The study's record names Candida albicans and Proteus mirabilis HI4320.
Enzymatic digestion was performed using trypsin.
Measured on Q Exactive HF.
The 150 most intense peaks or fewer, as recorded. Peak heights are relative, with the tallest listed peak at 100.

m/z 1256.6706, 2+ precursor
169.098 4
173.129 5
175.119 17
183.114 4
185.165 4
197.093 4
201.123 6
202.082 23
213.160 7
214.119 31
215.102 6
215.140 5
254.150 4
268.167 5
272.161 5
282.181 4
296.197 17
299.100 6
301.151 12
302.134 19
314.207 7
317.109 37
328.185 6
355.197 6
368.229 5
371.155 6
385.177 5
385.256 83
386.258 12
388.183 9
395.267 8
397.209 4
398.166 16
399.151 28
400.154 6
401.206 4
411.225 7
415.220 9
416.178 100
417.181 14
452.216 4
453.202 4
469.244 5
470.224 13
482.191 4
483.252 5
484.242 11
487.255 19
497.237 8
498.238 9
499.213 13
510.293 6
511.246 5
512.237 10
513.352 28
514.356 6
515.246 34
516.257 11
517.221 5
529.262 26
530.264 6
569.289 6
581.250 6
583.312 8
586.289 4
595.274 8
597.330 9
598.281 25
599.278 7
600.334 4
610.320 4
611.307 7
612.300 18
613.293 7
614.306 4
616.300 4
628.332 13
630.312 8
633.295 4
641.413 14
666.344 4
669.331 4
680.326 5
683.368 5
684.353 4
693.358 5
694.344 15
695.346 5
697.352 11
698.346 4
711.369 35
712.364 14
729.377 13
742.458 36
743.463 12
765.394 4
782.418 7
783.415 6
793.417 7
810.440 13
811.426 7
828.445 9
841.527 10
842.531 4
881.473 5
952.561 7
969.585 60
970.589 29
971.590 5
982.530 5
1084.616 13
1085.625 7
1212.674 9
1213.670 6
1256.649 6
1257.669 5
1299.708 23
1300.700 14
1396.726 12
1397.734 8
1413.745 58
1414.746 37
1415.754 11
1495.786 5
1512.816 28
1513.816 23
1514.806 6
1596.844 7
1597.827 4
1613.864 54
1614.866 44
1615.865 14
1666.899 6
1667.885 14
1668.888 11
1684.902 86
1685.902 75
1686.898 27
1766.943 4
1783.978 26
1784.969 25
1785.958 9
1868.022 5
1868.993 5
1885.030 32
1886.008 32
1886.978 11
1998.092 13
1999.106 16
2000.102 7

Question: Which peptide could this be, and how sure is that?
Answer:
1. VNSDVLTVATVNSQDQVTQKPLR (99%)

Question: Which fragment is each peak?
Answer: b4 416.178, y15 1684.902, y3 385.256, y15 M+1 1685.902, y8 969.585, y12 1413.745, y14 1613.864, y14 M+1 1614.866, y12 M+1 1414.746, internal-NSD 317.109, y6 742.458, b7-H2O 711.369, b5 515.246, y17 1885.030, b2 214.119, y8 M+1 970.589, b4-NH3 399.151, y4 513.352, y13 1512.816, y15 M+2 1686.898, y16 1783.978, y16 M+1 1784.969, y11 1299.708, internal-NS 202.082, y13 M+1 1513.816, internal-SDV 302.134, a5 487.255, internal-VLT-H2O 296.197, y1 175.119, b4-H2O 398.166, y18 M+1 1999.106, b4 M+1 417.181, y5 641.413, y11 M+1 1300.700, y15-NH3 1667.885, y14 M+2 1615.865, b7 729.377, y9 1084.616, y18 1998.092, b6 628.332, b8-H2O 810.440, y3 M+1 386.258, y6 M+1 743.463, y12-NH3 1396.726, b3 301.151, y12 M+2 1415.754, y15-NH3 M+1 1668.888, y7 841.527, a4 388.183, y16 M+2 1785.958, y10 1212.674, internal-SDVL 415.220, b8 828.445, y12-NH3 M+1 1397.734, b5-H2O 497.237, b8-NH3 811.426, internal-VL 213.160, y18 M+2 2000.102, y14-NH3 1596.844, y9 M+1 1085.625, y8-NH3 952.561, b6-NH3 611.307, internal-VLT 314.207, y15-H2O 1666.899, y10 M+1 1213.670, internal-NSD-H2O 299.100, internal-TV 201.123, y4 M+1 514.356, internal-DVL 328.185, b4-NH3 M+1 400.154, internal-DV 215.102, internal-LT 215.140, b9-H2O 881.473, internal-TV-CO 173.129, internal-TVA 272.161, b10-H2O 982.530, y3-NH3 368.229, y13-NH3 1495.786, y8 M+2 971.590, internal-TVA-H2O 254.150, b6-H2O 610.320, b2-NH3 197.093, y16-NH3 1766.943, internal-VL-CO 185.165, a6 600.334, y7 M+1 842.531, internal-TV-H2O 183.114

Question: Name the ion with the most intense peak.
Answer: m/z 416.178 is due to b4, that is, the first 4 residues (VNSD), charge 1+.